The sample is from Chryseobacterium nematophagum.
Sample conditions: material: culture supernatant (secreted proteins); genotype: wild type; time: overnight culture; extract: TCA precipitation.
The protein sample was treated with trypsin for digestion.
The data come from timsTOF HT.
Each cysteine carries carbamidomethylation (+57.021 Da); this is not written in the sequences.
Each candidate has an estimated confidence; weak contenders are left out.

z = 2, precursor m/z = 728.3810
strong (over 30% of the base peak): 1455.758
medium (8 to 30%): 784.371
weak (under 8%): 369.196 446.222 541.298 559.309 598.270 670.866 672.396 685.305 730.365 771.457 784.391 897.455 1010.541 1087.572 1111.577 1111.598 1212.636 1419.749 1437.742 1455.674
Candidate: DKTTLIVSNDHGR [confident]
Monoisotopic mass: 1454.7478 Da
Precursor mass error: -0.2 ppm
Share of listed intensity explained: 91%
Cleavages seen: 9 of 12
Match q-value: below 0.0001
Observed mass: 1454.747 Da
Residues the ladder does not order: N9-D10, H11-R13
Fragment ions: 369.196 -> y3, 446.222 -> b4, 541.298 -> b5-H2O, 559.309 -> b5, 598.270 -> y5, 670.866 -> y12++, 672.396 -> b6, 685.305 -> y6, 771.457 -> b7, 784.371 -> y7, 897.455 -> y8, 1010.541 -> y9, 1087.572 -> b10, 1111.577 -> y10, 1212.636 -> y11, 1455.758 -> parent